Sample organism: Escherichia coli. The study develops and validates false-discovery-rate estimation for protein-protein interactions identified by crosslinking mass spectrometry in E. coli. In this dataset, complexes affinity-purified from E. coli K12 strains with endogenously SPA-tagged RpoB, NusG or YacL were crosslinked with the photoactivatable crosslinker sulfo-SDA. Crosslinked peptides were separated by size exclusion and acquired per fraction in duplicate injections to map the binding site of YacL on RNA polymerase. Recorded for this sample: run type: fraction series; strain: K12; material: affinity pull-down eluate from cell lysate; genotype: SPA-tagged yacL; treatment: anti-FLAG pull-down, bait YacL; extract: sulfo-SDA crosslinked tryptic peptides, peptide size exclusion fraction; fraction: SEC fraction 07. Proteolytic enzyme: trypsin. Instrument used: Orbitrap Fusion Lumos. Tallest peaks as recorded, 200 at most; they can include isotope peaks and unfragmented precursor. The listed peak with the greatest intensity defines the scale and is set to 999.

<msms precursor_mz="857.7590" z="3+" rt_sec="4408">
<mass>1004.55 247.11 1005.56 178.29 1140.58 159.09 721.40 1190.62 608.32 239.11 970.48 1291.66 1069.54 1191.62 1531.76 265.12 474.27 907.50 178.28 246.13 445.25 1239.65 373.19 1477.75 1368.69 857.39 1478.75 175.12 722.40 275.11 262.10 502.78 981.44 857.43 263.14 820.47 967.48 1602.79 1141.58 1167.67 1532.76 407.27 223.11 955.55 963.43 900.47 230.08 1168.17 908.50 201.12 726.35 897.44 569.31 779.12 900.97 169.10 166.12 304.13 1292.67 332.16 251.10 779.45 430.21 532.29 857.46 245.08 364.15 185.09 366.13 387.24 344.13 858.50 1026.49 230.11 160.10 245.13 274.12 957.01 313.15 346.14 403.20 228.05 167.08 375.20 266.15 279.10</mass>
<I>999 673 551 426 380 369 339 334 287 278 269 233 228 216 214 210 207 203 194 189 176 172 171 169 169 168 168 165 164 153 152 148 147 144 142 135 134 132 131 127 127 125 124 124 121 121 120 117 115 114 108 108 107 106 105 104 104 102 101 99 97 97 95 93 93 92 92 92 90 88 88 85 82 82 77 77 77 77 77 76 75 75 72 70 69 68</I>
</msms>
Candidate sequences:
#1 EYASTIMNAIWTGEPSVIYGNVR - 0.99
Mods: none; Share of listed intensity explained: 41%; From protein: Alpha-galactosidase (melA, P06720); Protein positions: 326-348; Species: Escherichia coli; Order taken from the database: E1-A3, S4-A9, G13-E14, G20-V22
Ions assigned: 175.12 y1, 445.25 y4, 608.32 y5, 721.40 y6, 820.47 y7, 907.50 y8, 1004.55 y9, 502.78 y9++, 1190.62 y11, 1291.66 y12, 1477.75 y13, 364.15 b3, 981.44 b9, 275.11 b2-H2O, 346.14 b3-H2O, 963.43 b9-H2O, 265.12 a2, 430.21 IMNA internal, 159.09 immonium W, 160.10 immonium W isotope, 722.40 y6 isotope, 908.50 y8 isotope, 1005.56 y9 isotope, 1191.62 y11 isotope, 1292.67 y12 isotope, 1478.75 y13 isotope